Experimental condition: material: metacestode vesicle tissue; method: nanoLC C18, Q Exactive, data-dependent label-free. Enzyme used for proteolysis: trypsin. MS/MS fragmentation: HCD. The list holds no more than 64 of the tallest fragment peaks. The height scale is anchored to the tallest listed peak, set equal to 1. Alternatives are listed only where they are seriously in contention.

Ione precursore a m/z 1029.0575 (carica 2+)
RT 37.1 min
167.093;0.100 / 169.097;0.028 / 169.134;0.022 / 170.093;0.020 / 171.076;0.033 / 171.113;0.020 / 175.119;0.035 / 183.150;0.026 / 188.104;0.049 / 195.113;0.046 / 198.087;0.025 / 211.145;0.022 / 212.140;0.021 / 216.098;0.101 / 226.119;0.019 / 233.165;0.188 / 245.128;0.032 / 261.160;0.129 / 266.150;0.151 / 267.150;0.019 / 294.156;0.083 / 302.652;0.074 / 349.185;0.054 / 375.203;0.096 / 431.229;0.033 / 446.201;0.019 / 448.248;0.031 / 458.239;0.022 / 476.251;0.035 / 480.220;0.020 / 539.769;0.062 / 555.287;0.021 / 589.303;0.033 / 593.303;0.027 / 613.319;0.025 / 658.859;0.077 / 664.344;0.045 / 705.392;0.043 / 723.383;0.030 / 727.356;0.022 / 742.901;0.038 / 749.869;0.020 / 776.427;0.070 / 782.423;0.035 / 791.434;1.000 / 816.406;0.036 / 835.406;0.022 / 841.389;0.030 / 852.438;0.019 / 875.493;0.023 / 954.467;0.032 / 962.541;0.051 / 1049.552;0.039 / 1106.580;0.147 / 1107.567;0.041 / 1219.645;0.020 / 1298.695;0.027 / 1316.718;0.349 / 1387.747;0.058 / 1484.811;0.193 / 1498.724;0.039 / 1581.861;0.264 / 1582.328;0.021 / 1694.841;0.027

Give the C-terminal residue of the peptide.
Arginine, i.e. R.

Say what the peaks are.
- 175.119: y_1 +R
- 349.185: y_3 +SS
- 448.248: y_4 +V
- 705.392: y_7 +GSL
- 776.427: y_8 +A
- 875.493: y_9 +V
- 962.541: y_10 +S
- 1049.552: y_11 +S
- 1106.580: y_12 +G
- 1316.718: y_14 +PI
- 658.859: y_14²⁺
- 1387.747: y_15 +A
- 1484.811: y_16 +P
- 742.901: y_16²⁺
- 1581.861: y_17 +P
- 791.434: y_17²⁺
- 261.160: b_2 +FI
- 375.203: b_3 +N
- 476.251: b_4 +T
- 245.128: y_2-NH3
- 431.229: y_4-NH3
- 1298.695: y_14-H2O
- 782.423: y_17-H2O²⁺
- 458.239: b_4-H2O
- 555.287: b_5-H2O
- 723.383: b_7-H2O
- 233.165: a_2
- 169.097: internal PA
- 171.113: internal IG
- 183.150: internal PI-CO
- 188.104: internal NT-CO
- 195.113: internal PP
- 198.087: internal NT-H2O
- 211.145: internal PI
- 216.098: internal NT
- 266.150: internal PPA

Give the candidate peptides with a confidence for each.
FINTPPAPIGSSVAGSLVSSR
Estimated probability: 99%
Runners-up: none found

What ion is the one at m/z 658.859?
m/z 658.859 is y_14²⁺: the last 14 residues (PIGSSVAGSLVSSR), charge 2+.

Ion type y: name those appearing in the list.
y1, y3, y4, y7, y8, y9, y10, y11, y12, y14, y15, y16 and y17.